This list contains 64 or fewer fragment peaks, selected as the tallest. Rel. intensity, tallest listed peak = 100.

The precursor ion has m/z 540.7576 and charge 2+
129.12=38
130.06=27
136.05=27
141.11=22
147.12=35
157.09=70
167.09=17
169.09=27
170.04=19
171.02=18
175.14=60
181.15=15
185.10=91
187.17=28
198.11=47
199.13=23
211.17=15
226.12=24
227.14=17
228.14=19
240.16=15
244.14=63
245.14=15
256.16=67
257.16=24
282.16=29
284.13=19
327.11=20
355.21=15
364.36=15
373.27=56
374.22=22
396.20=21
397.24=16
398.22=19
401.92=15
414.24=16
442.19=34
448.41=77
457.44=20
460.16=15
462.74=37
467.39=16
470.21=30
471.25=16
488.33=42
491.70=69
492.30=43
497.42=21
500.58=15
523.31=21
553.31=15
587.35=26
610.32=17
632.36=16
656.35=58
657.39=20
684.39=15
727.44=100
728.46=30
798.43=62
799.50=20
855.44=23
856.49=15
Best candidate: RVK(ac)TEAAPS(ph)
Match probability: 98%
Elemental formula: C42H74N13O18P; Mass error: -0.5 ppm; Explained intensity: 36%; Cleavages seen: 4 of 8; Source protein: NAD-dependent protein deacylase sirtuin-6 (Sirt6, P59941); Protein positions: 326-334; Species: Mus musculus
Peak annotations: b6 or y7-H3PO4 at 727.44 | y2-H3PO4 at 185.10 | b8^2 at 448.41 | p-H3PO4^2 at 491.70 | b2 or y3-H3PO4 at 256.16 | b7 at 798.43 | b5 at 656.35 | a1 at 129.12 | y8^2 at 462.74 | b5 M+1 at 657.39 | b7 M+1 at 799.50 | y4-H3PO4 at 327.11 | a2 at 228.14 | a3 at 398.22 | y7-H3PO4^2 or b6^2 at 364.36

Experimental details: Derived from Mus musculus. The experiment used Orbitrap Fusion Lumos as its mass spectrometer. Fragment masses are of low resolution, good to about 0.5 m/z.